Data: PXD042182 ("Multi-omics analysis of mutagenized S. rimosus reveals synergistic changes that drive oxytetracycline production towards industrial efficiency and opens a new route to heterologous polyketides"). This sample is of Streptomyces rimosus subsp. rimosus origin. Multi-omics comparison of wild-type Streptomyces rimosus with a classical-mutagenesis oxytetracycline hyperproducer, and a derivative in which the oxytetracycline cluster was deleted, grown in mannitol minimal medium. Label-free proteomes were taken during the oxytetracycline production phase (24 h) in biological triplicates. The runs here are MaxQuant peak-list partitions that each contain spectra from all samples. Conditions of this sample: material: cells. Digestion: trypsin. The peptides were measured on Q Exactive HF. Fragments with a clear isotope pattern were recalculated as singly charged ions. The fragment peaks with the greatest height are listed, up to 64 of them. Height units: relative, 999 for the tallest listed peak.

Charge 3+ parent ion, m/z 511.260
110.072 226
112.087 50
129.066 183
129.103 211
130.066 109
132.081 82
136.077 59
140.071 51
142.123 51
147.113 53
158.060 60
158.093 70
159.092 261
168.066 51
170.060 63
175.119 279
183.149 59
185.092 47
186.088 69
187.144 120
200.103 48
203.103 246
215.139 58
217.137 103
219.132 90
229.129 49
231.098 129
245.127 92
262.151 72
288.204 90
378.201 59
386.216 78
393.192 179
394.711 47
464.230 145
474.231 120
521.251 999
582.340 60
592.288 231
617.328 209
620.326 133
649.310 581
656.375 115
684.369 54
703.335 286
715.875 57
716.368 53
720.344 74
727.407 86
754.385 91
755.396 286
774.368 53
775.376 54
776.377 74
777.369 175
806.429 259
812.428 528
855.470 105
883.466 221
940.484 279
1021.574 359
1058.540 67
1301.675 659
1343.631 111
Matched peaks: y1 at 175.119; y2 at 262.151; y3 at 393.192; y4 at 464.230; y5 at 521.251; y6 at 592.288; y7 at 649.310; y8 at 720.344; y9 at 777.369; y12 at 1058.540; y14 at 1301.675; b2 at 231.098; b4 at 474.231; b6 at 684.369; b8 at 812.428; b9 at 883.466; b10 at 940.484; y1-17 at 158.093; y2-17 at 245.127; a2 at 203.103; a6 at 656.375; a9 at 855.470; int(AG) at 129.066; int(GAG) at 186.088; int(AGA) at 200.103; R-17 immonium at 112.087
Call: TESRPLAGAGAGAMSR - 99%
Mods: none; Explained intensity: 58%; Bond coverage: 12 of 15; From protein: PRC-barrel domain protein (SRIMR7_11620, A0ABY3YY85); Location: 148-163; Organism: Streptomyces rimosus; Neutral mass: 1530.758 Da; Order not shown by the fragments: T1-E2, S3-R4, P5-L6